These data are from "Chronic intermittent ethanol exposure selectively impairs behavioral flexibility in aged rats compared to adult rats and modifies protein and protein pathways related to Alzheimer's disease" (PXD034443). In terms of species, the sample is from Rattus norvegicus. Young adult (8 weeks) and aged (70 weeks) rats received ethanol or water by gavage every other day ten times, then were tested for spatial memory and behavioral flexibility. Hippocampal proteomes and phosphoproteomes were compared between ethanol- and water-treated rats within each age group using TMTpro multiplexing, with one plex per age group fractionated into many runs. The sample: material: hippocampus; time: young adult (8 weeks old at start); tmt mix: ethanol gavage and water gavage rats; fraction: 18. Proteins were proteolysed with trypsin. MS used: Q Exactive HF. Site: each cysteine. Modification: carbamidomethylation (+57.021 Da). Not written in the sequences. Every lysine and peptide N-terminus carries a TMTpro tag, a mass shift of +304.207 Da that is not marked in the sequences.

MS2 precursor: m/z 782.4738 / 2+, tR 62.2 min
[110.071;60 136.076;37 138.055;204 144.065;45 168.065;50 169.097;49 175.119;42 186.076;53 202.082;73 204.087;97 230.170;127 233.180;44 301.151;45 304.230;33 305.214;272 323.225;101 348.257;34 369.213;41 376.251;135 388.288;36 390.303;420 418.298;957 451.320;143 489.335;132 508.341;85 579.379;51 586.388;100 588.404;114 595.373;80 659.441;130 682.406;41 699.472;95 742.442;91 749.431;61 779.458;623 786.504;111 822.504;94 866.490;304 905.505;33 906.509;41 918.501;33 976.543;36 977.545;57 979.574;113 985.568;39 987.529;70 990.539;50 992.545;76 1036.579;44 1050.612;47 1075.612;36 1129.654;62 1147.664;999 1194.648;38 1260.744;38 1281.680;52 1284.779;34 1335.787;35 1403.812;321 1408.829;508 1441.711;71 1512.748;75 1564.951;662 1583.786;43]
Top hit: ALVAYYQK (90%)
Bond coverage: 7 of 7 | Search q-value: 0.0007 | Observed mass: 1562.933 Da | Stretches of unproven order: none
Peak assignments:
* 136.08 = Imm-Y
* 305.21 = tag ion
* 348.26 = a1
* 376.25 = b1
* 451.32 = y1
* 489.34 = b2
* 579.38 = y2
* 588.40 = b3
* 659.44 = b4
* 742.44 = y3
* 822.50 = b5
* 905.51 = y4
* 976.54 = y5
* 985.57 = b6
* 1075.61 = y6